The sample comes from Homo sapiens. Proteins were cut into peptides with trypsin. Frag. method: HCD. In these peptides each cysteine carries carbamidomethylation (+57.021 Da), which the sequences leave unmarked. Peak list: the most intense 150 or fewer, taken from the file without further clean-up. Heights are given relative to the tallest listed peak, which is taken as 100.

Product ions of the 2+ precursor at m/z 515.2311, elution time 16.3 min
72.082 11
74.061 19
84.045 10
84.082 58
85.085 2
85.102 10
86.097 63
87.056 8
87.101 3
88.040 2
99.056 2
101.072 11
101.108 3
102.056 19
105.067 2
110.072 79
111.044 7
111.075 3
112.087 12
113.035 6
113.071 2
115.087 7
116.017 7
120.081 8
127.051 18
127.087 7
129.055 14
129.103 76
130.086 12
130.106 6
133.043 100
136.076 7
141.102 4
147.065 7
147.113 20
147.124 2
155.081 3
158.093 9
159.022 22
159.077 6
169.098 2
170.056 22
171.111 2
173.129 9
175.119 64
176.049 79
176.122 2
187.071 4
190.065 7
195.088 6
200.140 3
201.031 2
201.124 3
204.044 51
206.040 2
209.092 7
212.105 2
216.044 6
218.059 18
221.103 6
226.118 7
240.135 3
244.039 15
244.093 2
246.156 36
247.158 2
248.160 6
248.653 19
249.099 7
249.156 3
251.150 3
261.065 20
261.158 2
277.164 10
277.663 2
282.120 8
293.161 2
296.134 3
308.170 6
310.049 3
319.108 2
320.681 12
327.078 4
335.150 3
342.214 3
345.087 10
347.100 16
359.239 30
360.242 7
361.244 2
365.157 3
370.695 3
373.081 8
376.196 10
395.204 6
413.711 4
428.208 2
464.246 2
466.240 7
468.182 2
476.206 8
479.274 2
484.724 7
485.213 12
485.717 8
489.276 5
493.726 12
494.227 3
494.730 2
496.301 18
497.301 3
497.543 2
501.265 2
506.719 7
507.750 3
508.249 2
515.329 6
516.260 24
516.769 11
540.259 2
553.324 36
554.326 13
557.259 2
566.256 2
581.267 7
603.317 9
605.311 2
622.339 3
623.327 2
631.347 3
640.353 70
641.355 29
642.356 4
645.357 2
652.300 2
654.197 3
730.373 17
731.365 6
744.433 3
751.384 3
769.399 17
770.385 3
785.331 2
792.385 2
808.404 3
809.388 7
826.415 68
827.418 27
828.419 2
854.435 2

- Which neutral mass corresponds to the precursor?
  Neutral mass = 2 × (m/z − 1.00728) = 1028.448 Da.

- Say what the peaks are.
    175.119 y1
  246.156 y2
  359.239 y3
  496.301 y4
  248.653 y4(2+)
  553.324 y5
  277.164 y5(2+)
  640.353 y6
  320.681 y6(2+)
  769.399 y7
  826.415 y8
  413.711 y8(2+)
  204.044 b1
  261.065 b2
  158.093 y1-NH3
  342.214 y3-NH3
  479.274 y4-NH3
  622.339 y6-H2O
  623.327 y6-NH3
  751.384 y7-H2O
  376.196 y7-H2O(2+)
  808.404 y8-H2O
  809.388 y8-NH3
  176.049 a1
  506.719 prec-NH3(2+)
  159.077 GE-CO internal
  187.071 GE internal
  195.088 GH internal
  251.150 HL internal
  282.120 SGH internal
  308.170 GHL internal
  395.204 SGHL internal
  84.045 imm E-H2O
  86.097 imm L/I
  102.056 imm E
  110.072 imm H
  112.087 imm R-NH3
  133.043 imm C(cam)
  87.101 imm L/I iso1
  111.075 imm H iso1
  176.122 y1 iso1
  247.158 y2 iso1
  249.156 y4(2+) iso1
  277.663 y5(2+) iso1
  360.242 y3 iso1
  361.244 y3 iso2
  497.301 y4 iso1
  554.326 y5 iso1
  641.355 y6 iso1
  642.356 y6 iso2
  827.418 y8 iso1
  828.419 y8 iso2

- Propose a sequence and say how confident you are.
  - [+43.0058]-CGESGHLAR (near certain, 99%)